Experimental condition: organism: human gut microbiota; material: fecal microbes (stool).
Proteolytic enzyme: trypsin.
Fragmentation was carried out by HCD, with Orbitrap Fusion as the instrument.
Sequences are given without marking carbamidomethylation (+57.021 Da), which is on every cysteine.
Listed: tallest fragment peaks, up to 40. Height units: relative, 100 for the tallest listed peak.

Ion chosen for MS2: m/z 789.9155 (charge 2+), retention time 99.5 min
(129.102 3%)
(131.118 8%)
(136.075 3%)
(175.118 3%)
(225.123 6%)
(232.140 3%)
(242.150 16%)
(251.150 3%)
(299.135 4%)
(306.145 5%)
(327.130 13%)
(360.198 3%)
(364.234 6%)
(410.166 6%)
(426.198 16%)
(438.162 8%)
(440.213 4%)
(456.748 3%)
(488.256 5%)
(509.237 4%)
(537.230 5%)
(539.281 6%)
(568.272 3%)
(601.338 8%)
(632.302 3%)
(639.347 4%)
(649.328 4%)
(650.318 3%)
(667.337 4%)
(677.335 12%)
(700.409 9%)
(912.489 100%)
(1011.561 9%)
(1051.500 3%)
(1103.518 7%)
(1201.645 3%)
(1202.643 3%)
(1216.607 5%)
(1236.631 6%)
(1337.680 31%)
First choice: LQTN(-nh3)GAVPDVLQQGR
Confidence: 0.75
Alternative assignments: none in contention
Labelled peaks: 175.118 is y1, 232.140 is y2, 360.198 is y3, 488.256 is y4, 601.338 is y5, 700.409 is y6, 912.489 is y8, 456.748 is y8²⁺, 1011.561 is y9, 1236.631 is y12, 1337.680 is y13, 242.150 is b2, 440.213 is b4, 568.272 is b6, 667.337 is b7, 225.123 is b2-NH3, 649.328 is b7-H2O, 650.318 is b7-NH3, 639.347 is a7, 327.130 is QTN(-nh3) internal